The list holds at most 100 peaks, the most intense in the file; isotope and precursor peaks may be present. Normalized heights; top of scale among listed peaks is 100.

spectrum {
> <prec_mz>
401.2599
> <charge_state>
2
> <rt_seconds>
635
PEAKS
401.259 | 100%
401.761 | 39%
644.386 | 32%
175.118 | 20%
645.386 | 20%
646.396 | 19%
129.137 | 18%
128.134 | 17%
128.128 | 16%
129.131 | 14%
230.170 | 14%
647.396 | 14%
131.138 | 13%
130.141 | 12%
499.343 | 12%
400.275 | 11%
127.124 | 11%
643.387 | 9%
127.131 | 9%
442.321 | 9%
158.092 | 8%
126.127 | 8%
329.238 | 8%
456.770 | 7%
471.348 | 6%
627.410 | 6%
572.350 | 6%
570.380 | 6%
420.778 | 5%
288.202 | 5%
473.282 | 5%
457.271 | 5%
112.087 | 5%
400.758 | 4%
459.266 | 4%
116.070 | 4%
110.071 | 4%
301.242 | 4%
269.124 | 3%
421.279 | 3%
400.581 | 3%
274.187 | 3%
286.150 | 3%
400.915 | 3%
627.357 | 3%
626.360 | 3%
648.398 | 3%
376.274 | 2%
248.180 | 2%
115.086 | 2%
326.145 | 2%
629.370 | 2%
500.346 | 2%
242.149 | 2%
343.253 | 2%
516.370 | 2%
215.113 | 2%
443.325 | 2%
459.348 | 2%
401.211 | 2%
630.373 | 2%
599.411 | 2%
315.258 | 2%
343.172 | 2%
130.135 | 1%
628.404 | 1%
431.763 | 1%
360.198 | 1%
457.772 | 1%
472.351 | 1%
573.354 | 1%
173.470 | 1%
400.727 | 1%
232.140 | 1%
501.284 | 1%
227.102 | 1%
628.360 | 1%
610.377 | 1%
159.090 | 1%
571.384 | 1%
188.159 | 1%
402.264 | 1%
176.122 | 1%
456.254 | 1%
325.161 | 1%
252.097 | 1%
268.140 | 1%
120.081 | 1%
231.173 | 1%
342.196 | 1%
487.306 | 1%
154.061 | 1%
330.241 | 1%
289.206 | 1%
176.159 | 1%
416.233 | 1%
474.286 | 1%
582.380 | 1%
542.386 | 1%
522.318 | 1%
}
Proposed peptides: no reliable match
Observed mass: 800.505 Da

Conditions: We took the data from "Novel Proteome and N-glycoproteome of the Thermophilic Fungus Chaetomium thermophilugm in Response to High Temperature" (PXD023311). This sample is of Thermochaetoides thermophila origin. Experimental condition: strain: CGMCC 3.17990; material: mycelium; medium: CCM medium; time: 3 days growth; temperature: 30, 50 and 55 °C mixed in one TMT set; fraction: 4. Digestion protease: trypsin. Acquisition details: instrument Q Exactive Plus, fragmentation HCD.